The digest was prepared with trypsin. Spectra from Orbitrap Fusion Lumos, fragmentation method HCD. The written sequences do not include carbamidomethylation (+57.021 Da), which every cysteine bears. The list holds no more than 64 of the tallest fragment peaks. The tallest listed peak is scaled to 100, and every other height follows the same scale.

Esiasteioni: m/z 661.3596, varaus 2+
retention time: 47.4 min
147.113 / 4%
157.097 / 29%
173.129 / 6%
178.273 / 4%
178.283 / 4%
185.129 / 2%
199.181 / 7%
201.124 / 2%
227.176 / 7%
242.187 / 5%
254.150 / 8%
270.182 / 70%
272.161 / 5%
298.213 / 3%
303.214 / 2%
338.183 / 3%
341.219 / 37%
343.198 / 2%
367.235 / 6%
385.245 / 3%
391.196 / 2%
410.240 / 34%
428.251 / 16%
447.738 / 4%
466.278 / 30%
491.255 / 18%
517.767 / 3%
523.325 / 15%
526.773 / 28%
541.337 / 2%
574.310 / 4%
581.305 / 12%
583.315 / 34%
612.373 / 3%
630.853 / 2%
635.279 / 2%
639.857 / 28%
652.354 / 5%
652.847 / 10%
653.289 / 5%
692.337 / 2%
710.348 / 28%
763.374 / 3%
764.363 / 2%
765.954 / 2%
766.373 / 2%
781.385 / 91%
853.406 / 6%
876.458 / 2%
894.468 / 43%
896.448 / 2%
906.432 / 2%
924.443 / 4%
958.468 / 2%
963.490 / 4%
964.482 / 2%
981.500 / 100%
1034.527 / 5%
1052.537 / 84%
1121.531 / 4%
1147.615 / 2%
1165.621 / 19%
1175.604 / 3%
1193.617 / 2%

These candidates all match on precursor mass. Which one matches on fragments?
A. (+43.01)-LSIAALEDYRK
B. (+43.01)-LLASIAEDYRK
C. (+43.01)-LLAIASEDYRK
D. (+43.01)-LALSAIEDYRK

The answer is B. Count of matched b and y ions: 13 for A, 22 for B, 16 for C and 16 for D.

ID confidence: high, 90%
Peak labels: y1 (147.113), b1 (157.097), SI-CO internal (173.129), LA internal (185.129), SI internal (201.124), a2 (242.187), LAS-H2O internal (254.150), b2 (270.182), LAS internal (272.161), y2 (303.214), b3 (341.219), ASIA internal (343.198), LASI internal (385.245), y6 2+ (391.196), b4-H2O (410.240), b4 (428.251), y7 2+ (447.738), y3 (466.278), y8 2+ (491.255), y9-H2O 2+ (517.767), b5-H2O (523.325), y9 2+ (526.773), b5 (541.337), y10-H2O 2+ (574.310), y4 (581.305), y10 2+ (583.315), b6 (612.373), p-H2O 2+ (652.354), p-NH3 2+ (652.847), y5-H2O (692.337), y5 (710.348), y6-H2O (763.374), y6-NH3 (764.363), y6 (781.385), y7-H2O (876.458), y7 (894.468), y8-H2O (963.490), y8-NH3 (964.482), y8 (981.500), y9-H2O (1034.527), y9 (1052.537), y10-H2O (1147.615), y10 (1165.621), b10 (1175.604)